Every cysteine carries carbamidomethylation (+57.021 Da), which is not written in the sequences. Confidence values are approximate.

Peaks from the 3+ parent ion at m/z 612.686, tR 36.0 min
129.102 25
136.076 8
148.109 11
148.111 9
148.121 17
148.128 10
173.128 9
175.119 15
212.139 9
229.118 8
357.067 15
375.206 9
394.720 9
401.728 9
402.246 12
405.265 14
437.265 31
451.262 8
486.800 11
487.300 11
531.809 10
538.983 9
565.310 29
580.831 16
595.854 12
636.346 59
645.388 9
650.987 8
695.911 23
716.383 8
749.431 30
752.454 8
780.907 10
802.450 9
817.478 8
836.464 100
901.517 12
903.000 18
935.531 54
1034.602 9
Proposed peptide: M[+15.9949]KVAKDLVVSLAYQVR - secure
Calculated monoisotopic mass: 1835.0339 Da
Share of listed intensity explained: 58%
Stretches of unproven order: M1-V3, K5-L7, Q14-V15
Fragment assignments: y7 = 836.464, y5 = 636.346, y8 = 935.531, y6 = 749.431, y4 = 565.310, y12++ = 695.911, y1 = 175.119, y3 = 402.246, b8 = 901.517, b2-CH4SO = 212.139, b7 = 802.450, b7++ = 401.728, b3 = 375.206, y9 = 1034.602, int. DL = 229.118, b8++ = 451.262, imm Y = 136.076

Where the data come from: Organism: Escherichia coli. The sample: material: Fanconi anaemia monoubiquitin ligase complex; extract: SCX fractionation; fraction: SCX 25 to 28. The digest was prepared with trypsin. What were the spectra measured on? Q Exactive.